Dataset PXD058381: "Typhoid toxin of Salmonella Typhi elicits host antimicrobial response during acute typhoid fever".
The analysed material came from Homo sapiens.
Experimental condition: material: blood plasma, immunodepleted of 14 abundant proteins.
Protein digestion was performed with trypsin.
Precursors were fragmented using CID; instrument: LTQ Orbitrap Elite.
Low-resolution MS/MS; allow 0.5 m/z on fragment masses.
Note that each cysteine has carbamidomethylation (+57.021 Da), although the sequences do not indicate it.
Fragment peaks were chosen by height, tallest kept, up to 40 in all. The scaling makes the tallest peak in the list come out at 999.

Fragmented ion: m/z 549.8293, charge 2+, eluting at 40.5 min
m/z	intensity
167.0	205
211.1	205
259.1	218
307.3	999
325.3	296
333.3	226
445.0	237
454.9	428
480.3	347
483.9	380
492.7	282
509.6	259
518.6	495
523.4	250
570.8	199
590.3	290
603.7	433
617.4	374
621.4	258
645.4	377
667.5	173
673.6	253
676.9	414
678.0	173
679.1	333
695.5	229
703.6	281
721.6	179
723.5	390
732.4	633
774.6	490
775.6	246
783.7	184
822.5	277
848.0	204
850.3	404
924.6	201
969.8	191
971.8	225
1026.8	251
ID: NPLALKESVK (0.98)
Modified residues: none | Precursor mass error: -0.4 ppm | Explained intensity: 25% | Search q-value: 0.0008 | Protein: Apolipoprotein B-100 (APOB, P04114) | Location: 2820-2829 | Species: Homo sapiens | Residues whose order the peaks leave open: N1-L3, K6-E7, S8-K10
Fragment ions: 333.3 y3 +SVK | 590.3 y5 +KE | 703.6 y6 +L | 774.6 y7 +A | 325.3 b3 +NPL | 509.6 b5 +AL | 307.3 b3-18 | 775.6 y7 M+1